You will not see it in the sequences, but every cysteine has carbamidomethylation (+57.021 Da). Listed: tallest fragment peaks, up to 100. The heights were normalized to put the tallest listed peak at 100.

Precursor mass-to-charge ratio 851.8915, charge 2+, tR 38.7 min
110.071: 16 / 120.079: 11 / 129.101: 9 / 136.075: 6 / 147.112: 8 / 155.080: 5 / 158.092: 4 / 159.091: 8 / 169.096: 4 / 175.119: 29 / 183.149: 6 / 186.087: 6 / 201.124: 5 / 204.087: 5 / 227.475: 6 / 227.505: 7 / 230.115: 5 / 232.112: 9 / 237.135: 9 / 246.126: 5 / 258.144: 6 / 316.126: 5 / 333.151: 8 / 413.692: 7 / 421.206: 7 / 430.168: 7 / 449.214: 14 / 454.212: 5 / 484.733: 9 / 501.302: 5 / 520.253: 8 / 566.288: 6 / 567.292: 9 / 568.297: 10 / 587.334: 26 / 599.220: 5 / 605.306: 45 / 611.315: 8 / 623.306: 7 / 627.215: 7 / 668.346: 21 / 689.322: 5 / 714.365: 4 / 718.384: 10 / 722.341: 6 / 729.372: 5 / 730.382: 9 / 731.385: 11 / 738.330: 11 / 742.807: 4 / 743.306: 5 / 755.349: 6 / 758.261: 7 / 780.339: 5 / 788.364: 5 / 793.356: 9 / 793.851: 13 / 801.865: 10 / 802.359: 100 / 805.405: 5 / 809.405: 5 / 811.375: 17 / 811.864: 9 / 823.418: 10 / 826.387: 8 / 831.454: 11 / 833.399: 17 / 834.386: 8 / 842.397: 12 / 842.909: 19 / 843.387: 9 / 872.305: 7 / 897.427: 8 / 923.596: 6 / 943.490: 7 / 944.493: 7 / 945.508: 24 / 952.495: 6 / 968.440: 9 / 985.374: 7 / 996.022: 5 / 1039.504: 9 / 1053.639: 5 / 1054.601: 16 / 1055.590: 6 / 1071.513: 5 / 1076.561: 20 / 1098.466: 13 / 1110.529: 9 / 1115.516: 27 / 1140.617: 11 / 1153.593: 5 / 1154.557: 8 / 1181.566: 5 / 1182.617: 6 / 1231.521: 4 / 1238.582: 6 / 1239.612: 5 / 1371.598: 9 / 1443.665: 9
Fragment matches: 110.071 is H immonium | 158.092 is y1-17 | 175.119 is y1 | 232.112 is a2 | 599.220 is a5 | 605.306 is y5 | 627.215 is b5 | 718.384 is y6 | 722.341 is y12^2 | 758.261 is b6 | 843.387 is p-17^2 | 872.305 is b7 | 945.508 is y8 | 985.374 is b8 | 1076.561 is y9 | 1098.466 is b9 | 1443.665 is y12
Likeliest peptide: CVDDHMNLIPTMTR - 0.99
Modified residues: only the fixed ones | Monoisotopic mass: 1701.7637 Da | Mass error: +2.8 ppm | Matched intensity: 23% | Neutral mass: 1701.768 Da

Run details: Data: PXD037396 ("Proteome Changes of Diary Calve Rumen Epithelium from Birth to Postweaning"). The sample material stems from Bos taurus. Proteins were digested with trypsin. Acquired on Q Exactive HF with HCD.